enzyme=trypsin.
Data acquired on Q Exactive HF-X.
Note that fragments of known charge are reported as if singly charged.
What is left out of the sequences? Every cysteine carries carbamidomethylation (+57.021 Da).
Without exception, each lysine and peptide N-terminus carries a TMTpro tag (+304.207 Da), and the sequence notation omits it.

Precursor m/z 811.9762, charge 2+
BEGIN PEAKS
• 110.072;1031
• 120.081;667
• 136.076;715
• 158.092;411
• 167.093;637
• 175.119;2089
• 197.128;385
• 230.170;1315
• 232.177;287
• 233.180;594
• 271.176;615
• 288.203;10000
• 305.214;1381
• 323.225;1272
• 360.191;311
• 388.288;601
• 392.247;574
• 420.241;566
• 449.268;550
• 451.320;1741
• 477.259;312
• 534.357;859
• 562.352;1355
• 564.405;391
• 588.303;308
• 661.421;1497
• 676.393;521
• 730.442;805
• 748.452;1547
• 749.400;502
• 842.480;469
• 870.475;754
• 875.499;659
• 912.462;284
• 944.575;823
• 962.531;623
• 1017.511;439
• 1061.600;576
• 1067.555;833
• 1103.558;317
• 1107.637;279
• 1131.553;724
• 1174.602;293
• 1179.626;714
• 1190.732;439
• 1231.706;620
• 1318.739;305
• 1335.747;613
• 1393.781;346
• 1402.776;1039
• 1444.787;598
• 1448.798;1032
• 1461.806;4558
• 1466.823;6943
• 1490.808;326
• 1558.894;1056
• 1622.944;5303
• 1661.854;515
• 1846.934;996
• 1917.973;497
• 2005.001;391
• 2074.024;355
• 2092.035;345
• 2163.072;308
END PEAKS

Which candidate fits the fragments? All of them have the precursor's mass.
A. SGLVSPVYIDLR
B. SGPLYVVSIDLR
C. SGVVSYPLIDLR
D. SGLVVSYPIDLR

Option A, SGLVSPVYIDLR.

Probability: 0.99
Peak labels:
Imm-Y	136.076
y1-NH3	158.092
y1	175.119
y2-NH3	271.176
y2	288.203
tag ion	305.214
internal PVY	360.191
b1	392.247
b2	449.268
a3	534.357
b3	562.352
internal PVYID	588.303
b4	661.421
b5-H2O	730.442
b5	748.452
y7	875.499
b7	944.575
y8	962.531
y9	1061.600
b8	1107.637
y11	1231.706
b10	1335.747
p	1622.944